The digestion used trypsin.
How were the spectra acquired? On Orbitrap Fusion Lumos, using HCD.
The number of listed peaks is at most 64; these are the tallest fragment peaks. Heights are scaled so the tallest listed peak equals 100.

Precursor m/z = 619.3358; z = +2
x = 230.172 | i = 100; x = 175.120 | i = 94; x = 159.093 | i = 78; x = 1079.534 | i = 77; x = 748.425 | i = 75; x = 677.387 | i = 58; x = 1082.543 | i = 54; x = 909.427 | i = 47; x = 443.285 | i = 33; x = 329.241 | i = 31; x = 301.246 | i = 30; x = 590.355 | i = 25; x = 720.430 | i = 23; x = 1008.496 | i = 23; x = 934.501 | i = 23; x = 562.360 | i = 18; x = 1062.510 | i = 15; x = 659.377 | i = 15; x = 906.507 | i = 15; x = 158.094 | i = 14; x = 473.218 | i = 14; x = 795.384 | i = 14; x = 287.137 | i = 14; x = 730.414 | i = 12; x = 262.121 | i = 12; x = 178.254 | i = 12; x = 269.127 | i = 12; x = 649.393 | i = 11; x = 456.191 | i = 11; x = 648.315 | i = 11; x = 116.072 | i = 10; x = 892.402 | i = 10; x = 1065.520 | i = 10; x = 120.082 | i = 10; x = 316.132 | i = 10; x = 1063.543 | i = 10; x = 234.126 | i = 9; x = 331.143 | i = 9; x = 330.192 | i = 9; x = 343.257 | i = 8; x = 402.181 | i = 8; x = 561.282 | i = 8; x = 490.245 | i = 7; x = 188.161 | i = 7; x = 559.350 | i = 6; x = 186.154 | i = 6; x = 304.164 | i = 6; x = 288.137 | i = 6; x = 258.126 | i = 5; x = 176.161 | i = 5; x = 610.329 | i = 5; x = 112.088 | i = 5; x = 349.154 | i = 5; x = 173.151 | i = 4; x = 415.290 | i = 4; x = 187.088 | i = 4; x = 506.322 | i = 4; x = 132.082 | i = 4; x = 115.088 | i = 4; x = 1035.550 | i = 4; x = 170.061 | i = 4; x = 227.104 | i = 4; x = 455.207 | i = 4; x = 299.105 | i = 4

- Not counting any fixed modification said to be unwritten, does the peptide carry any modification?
  Yes. Mods: a TMT 6/10/11-plex tag on the N-terminus.

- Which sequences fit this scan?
  [TMT6plex]-VNFSAWER
Match probability: 99%

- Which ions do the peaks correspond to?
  {"tag ion": 230.172, "y(1)": 175.120, "immonium W": 159.093, "b(5)": 748.425, "b(4)": 677.387, "y(7)": 909.427, "b(2)": 443.285, "b(1)": 329.241, "a(1)": 301.246, "b(3)": 590.355, "a(5)": 720.430, "b(6)": 934.501, "a(3)": 562.360, "b(4)-H2O": 659.377, "a(6)": 906.507, "y(1)-NH3": 158.094, "y(3)-NH3": 473.218, "y(6)": 795.384, "y(2)-NH3": 287.137, "b(5)-H2O": 730.414, "int(NF)": 262.121, "a(4)": 649.393, "y(5)": 648.315, "y(7)-NH3": 892.402, "immonium F": 120.082, "int(WE)": 316.132, "b(7)": 1063.543, "int(NF-CO)": 234.126, "int(NFS-H2O)": 331.143, "y(4)": 561.282, "y(3)": 490.245, "y(2)": 304.164, "int(WE-CO)": 288.137, "int(AW)": 258.126, "precursor-H2O^2+": 610.329, "immonium R-NH3": 112.088, "int(NFS)": 349.154, "a(2)": 415.290, "a(7)": 1035.550}

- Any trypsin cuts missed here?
  No, none.

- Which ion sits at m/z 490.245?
  The ion y(3) gives the peak at m/z 490.245; it corresponds to the last 3 residues (WER), charge 1+.

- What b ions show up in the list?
  b1, b2, b3, b4, b5, b6 and b7.

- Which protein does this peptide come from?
  Formate--tetrahydrofolate ligase 1 (fhs1, Q251P8), residues 40 to 47.